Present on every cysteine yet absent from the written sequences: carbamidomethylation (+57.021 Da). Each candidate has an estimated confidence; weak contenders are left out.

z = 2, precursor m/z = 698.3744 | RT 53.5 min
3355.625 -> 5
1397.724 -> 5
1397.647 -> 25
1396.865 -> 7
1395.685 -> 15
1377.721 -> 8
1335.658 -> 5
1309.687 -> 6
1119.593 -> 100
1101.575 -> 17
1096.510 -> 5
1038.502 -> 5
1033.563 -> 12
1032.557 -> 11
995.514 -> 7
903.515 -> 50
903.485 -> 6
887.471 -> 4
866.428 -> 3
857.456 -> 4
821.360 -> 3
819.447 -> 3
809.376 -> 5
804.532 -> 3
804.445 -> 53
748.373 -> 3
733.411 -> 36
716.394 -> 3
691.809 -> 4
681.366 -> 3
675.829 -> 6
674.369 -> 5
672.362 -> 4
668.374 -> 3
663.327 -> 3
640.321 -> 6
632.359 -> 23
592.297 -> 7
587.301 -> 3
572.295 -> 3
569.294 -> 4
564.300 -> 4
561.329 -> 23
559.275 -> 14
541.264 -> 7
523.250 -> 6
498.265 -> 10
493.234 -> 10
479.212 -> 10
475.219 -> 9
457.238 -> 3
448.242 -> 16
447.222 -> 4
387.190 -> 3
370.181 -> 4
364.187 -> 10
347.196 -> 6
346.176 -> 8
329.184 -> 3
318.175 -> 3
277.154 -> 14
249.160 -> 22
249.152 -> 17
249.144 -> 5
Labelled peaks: 347.196 y3 +EAK; 448.242 y4 +T; 561.329 y5 +L; 632.359 y6 +A; 733.411 y7 +T; 804.445 y8 +A; 903.515 y9 +V; 1032.557 y10 +E; 1119.593 y11 +S; 277.154 b2 +YI; 364.187 b3 +S; 493.234 b4 +E; 592.297 b5 +V; 663.327 b6 +A; 329.184 y3-18; 716.394 y7-17; 1101.575 y11-18; 346.176 b3-18; 475.219 b4-18; 249.160 a2; 564.300 a5; 387.190 internal SEVA; 1033.563 y10 13C
Interpretation: YISEVATALTEAK
How sure: 0.99
Precursor error: +3.5 ppm
Backbone bonds with an ion: 9 of 12
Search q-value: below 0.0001
Precursor neutral mass: 1394.734 Da
Residues whose order the peaks leave open: Y1-I2, E11-K13

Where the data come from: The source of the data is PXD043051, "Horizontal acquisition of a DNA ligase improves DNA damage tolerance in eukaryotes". The sample analysed here came from Adineta vaga. Recorded for this sample: material: whole animal soluble protein extract. The proteins were cleaved with trypsin. Data acquired on timsTOF Pro.